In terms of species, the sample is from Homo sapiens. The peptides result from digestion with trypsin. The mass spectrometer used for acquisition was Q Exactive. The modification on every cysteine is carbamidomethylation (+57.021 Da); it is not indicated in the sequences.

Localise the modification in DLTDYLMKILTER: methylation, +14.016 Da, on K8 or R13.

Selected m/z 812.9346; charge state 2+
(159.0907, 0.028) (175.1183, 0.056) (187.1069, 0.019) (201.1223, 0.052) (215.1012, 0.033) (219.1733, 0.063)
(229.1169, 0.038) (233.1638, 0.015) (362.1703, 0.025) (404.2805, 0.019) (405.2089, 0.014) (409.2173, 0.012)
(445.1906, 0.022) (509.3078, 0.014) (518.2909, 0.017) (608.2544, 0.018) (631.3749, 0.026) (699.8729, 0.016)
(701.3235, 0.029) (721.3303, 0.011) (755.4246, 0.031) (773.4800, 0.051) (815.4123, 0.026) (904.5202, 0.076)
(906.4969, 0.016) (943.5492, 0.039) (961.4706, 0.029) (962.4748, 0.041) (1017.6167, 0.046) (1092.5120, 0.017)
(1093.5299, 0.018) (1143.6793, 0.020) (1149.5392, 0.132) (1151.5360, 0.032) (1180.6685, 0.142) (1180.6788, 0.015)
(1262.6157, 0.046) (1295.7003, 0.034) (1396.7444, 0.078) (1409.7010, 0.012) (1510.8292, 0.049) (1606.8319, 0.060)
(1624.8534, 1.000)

Agreement with y1 at 175.1183, y4 at 518.2909 and y5 at 631.3749 is found for K8 but not for R13. K8 is the modified position, so the peptide reads DLTDYLMK(me)ILTER.

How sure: strong
Explained peaks: y1 (175.1183) | a2 (201.1223) | b2 (229.1169) | y3 (405.2089) | b4 (445.1906) | y8++ (509.3078) | y4 (518.2909) | b5 (608.2544) | y5 (631.3749) | b6 (721.3303) | y12++ (755.4246) | y6 (773.4800) | y7 (904.5202) | y8 (1017.6167) | y9 (1180.6788) | y10 (1295.7003) | y11 (1396.7444) | precursor (1624.8534)